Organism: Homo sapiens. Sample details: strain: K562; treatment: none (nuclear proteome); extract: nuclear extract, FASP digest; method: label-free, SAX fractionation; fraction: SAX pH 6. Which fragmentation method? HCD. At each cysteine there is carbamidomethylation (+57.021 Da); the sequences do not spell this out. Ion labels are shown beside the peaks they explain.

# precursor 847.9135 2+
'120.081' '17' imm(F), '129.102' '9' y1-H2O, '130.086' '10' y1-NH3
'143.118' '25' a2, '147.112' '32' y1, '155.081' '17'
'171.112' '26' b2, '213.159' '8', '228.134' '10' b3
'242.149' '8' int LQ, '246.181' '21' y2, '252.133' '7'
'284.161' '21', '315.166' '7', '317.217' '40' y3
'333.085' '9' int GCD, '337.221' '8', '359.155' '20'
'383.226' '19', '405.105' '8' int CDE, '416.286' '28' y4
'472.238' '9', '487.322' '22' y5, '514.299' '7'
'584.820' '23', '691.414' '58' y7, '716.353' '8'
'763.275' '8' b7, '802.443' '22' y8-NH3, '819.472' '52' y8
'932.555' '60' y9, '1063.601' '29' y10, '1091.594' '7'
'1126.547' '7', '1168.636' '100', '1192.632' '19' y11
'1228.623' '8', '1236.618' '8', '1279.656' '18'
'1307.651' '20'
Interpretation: GLGCDEMLQGFAVAVK, high
Elemental formula: C73H119N19O23S2
Calculated monoisotopic mass: 1693.8168 Da
Error: -2.5 ppm
Bond coverage: 12 of 15
Organism: Homo sapiens
Stretches of unproven order: G1-L2, C4-D5, G10-F11